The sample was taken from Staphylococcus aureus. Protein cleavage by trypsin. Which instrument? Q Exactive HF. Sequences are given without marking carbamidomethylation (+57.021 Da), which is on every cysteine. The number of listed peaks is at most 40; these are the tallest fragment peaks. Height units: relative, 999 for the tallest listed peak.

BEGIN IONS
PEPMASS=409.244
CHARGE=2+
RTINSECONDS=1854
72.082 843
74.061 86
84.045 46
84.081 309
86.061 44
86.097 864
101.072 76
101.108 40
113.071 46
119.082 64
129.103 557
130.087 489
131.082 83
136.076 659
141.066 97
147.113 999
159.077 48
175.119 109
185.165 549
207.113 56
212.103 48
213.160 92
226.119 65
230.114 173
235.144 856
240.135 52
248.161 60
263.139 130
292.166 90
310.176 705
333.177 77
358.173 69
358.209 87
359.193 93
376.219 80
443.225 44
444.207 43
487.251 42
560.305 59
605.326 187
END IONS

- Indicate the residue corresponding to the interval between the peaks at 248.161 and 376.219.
  Delta = 128.058; match: glutamine (Q) (residue mass 128.059).

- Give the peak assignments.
  immonium V 72.082
immonium T 74.061
immonium Q-NH3 84.045
immonium K-NH3 84.081
immonium L/I 86.097
immonium Q 101.072
immonium K 101.108
y1-H2O 129.103
y1-NH3 130.087
y1 147.113
a2 185.165
int(TQ-H2O) 212.103
b2 213.160
int(TQ) 230.114
y2 248.161
int(TQQ) 358.173
y3-H2O 358.209
y3-NH3 359.193
y3 376.219
y4-NH3 487.251
y5 605.326

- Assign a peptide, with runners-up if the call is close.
  LVTQQTK - high, 95%